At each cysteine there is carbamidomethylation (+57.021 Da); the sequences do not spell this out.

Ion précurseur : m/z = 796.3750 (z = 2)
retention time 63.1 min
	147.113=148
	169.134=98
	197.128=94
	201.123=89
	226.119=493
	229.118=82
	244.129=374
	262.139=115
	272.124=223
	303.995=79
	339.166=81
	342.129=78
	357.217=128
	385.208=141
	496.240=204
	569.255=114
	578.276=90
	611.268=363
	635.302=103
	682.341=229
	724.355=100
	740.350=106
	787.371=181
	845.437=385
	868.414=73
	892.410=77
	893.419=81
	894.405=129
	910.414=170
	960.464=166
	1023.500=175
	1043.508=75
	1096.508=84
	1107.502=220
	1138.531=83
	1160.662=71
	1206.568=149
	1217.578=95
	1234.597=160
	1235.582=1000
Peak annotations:
| m/z | ion |
|---|---|
| 147.113 | y1 |
| 201.123 | a2 |
| 229.118 | b2 |
| 578.276 | y5 |
| 740.350 | b6-NH3 |
| 787.371 | precursor-H2O 2+ |
Likeliest peptide: EVADRWAADGWGMK
ID confidence: 60%
Other contenders: none of these - 40%
Likely co-fragmented peptide: GVDIVM(ox)DPLGGSDTAK/2 at m/z 795.89, with b3 272.124, b4 385.208, y7 635.302, y9 845.437, y10 960.464, y11 1107.502, y12 1206.568

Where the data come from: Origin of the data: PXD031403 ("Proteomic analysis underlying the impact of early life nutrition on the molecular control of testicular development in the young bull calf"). The sample material stems from Bos taurus. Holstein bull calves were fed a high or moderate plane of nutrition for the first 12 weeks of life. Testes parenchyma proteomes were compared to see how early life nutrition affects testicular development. Experimental condition: material: testes parenchyma. Peptides were produced with trypsin as the protease. Acquisition: HCD on Q Exactive.